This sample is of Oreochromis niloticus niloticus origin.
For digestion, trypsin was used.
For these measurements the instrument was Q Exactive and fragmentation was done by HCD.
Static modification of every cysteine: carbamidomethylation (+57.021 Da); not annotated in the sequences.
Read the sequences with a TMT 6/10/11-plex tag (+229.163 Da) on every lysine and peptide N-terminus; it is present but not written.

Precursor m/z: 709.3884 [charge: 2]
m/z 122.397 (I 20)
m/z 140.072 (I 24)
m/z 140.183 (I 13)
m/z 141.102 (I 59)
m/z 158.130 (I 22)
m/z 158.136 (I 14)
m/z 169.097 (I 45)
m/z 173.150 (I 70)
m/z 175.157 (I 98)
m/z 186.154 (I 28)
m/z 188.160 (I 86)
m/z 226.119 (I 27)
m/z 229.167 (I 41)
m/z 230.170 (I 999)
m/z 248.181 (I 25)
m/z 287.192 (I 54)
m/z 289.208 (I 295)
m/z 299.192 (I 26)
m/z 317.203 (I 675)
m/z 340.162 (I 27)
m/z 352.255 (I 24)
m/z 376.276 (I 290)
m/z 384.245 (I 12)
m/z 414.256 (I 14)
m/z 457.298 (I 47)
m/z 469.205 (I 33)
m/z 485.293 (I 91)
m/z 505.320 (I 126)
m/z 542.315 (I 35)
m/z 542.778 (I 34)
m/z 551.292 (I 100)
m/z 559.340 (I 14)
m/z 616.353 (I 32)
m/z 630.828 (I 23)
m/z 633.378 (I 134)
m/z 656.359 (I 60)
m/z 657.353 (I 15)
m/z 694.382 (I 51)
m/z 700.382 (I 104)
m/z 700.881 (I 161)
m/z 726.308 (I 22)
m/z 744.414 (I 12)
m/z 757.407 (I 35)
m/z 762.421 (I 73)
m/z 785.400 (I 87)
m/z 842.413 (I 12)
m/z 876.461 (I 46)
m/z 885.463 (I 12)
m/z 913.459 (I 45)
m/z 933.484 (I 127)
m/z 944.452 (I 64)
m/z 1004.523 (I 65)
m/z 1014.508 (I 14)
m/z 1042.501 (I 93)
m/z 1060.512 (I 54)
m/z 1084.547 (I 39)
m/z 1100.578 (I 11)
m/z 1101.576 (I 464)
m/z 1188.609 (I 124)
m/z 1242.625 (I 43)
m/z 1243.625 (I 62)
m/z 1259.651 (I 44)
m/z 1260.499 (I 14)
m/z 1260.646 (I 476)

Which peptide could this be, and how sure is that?
SPAGNEQEK
Estimated confidence: 99%

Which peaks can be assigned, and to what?
376.276 = y1; 505.320 = y2; 633.378 = y3; 762.421 = y4; 876.461 = y5; 933.484 = y6; 1004.523 = y7; 1101.576 = y8; 551.292 = y8++; 317.203 = b1; 414.256 = b2; 485.293 = b3; 542.315 = b4; 656.359 = b5; 785.400 = b6; 913.459 = b7; 1042.501 = b8; 616.353 = y3-NH3; 744.414 = y4-H2O; 1084.547 = y8-NH3; 542.778 = y8-NH3++; 289.208 = a1; 457.298 = a3; 757.407 = a6; 885.463 = a7; 1014.508 = a8; 700.382 = p-H2O++; 700.881 = p-NH3++; 141.102 = int. PA-CO; 169.097 = int. PA; 226.119 = int. PAG; 340.162 = int. PAGN; 469.205 = int. PAGNE; 230.170 = tag ion

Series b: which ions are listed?
b1, b2, b3, b4, b5, b6, b7 and b8.

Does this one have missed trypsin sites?
No.

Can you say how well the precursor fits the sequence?
By calculation the m/z is 709.3880, which means an error of +0.6 ppm.